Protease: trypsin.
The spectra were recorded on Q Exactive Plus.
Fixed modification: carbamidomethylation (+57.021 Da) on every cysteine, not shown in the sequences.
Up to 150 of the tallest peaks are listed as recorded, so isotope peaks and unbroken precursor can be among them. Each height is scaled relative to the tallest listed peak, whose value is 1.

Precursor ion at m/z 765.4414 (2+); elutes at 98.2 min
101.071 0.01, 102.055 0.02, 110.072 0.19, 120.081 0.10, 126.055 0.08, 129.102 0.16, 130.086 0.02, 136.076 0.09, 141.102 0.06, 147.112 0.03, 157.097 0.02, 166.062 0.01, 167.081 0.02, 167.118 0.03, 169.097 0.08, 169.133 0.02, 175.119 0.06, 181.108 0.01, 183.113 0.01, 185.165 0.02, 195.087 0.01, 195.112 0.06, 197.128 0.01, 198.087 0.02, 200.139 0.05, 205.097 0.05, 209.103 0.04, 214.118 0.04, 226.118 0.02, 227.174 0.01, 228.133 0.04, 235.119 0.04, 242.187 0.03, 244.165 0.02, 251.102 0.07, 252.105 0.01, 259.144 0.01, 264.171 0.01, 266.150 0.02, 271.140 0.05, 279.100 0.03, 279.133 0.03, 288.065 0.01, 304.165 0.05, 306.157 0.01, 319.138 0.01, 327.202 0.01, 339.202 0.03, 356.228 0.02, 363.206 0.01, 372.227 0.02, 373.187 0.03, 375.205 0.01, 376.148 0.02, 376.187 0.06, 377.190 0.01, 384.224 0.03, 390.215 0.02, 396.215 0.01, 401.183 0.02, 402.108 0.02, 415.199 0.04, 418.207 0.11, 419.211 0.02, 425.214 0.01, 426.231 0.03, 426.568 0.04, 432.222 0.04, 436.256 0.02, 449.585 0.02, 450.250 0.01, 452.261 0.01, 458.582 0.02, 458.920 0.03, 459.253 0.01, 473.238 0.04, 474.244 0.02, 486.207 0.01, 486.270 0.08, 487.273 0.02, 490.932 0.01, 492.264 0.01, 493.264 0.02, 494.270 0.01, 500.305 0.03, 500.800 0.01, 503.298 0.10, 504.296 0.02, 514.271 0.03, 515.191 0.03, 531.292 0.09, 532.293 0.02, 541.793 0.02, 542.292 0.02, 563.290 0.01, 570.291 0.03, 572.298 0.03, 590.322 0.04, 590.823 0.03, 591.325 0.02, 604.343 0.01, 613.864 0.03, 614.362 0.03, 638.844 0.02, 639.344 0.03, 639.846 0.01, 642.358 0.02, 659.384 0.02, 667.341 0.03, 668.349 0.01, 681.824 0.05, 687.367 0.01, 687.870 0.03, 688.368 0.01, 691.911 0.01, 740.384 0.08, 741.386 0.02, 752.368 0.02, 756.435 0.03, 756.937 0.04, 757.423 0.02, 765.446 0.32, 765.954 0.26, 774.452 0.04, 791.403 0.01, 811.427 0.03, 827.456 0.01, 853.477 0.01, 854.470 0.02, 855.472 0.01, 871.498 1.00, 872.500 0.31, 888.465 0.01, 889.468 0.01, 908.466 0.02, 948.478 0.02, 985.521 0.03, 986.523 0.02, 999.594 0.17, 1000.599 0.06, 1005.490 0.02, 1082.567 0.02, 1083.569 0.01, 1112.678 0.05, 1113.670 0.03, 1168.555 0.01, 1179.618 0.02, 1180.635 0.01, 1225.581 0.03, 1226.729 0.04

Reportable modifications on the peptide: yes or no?
No, nothing to report.

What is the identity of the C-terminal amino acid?
Arginine, written R.

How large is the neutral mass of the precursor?
Evaluating 2 × (m/z − 1.00728) gives 1528.868 Da.

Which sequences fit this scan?
1. FGVNLKPGLNTLTR, confident

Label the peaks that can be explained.
y1 at 175.12, y5 at 604.34, y7 at 774.45, y8 at 871.50, y8²⁺ at 436.26, y9 at 999.59, y9²⁺ at 500.31, y10 at 1112.68, y11 at 1226.73, y11²⁺ at 613.86, y13²⁺ at 691.91, b2 at 205.10, b3 at 304.17, b4 at 418.21, b5 at 531.29, b6 at 659.38, b7 at 756.44, y3-NH3 at 372.23, y7-NH3 at 757.42, y8-NH3 at 854.47, b4-NH3 at 401.18, b5-NH3 at 514.27, b6-NH3 at 642.36, a4 at 390.22, a5 at 503.30, precursor-NH3²⁺ at 756.94, precursor²⁺ at 765.45, int GV-CO at 129.10, int GV at 157.10, int NL-CO at 200.14, int VN at 214.12, int NL at 228.13, int LK at 242.19, int GVN at 271.14, int VNL at 327.20, int NLK at 356.23, int GVNL at 384.22, immonium F at 120.08, b4 13C at 419.21, b5 13C at 532.29, y11²⁺ 13C at 614.36, precursor²⁺ 13C at 765.95, y8-NH3 13C at 855.47, y8 13C at 872.50, y9 13C at 1000.60